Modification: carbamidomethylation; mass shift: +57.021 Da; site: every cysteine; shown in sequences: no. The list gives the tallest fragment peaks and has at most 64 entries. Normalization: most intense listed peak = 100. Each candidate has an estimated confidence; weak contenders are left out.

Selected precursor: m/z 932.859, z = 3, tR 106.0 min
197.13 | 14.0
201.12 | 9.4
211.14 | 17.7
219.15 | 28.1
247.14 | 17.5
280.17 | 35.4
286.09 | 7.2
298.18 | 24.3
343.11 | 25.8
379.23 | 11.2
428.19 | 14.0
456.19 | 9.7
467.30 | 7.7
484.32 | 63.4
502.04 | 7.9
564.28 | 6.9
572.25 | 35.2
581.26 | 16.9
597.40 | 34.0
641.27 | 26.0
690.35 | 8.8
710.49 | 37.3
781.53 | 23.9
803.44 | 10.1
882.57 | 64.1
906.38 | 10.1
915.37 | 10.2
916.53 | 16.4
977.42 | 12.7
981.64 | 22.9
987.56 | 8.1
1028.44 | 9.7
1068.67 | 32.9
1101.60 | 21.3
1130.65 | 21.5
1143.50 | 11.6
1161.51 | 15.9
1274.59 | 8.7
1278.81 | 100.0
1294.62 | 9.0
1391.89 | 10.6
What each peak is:
197.13	internal PV
201.12	internal LS
211.14	internal LP
219.15	a_2
247.14	b_2
280.17	internal PLS-H2O
298.18	internal PLS
484.32	y_4
597.40	y_5
710.49	y_6
781.53	y_7
882.57	y_8
906.38	b_9
977.42	b_10
981.64	y_9
1068.67	y_10
1161.51	b_12-H2O
1274.59	b_13-H2O
1278.81	y_12
1391.89	y_13
Match: FVEGGGTEEATTILLPLSVTALLPVLR, 0.90
Monoisotopic mass: 2795.5684 Da
Cleavages seen: 12 of 26
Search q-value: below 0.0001
Protein match: Polymerase nucleotidyl transferase domain-containing protein (NITMOv2_2392, A0A0K2GDX5)
Position in protein: 151-177
Organism: Nitrospira moscoviensis
Precursor neutral mass: 2795.555 Da

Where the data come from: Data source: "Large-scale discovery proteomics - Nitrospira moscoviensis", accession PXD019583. The sample under study is from Nitrospira moscoviensis. Recorded for this sample: run type: fraction series; strain: M-1; genome: NZ_CP011801.1; material: cells; medium: NOB mineral salts medium with nitrite; setting: membrane bioreactor, steady state; extract: soluble protein fraction, high pH reversed-phase fractionated; fraction: high pH fraction 8. The digestion used trypsin. The peptides were measured on Q Exactive.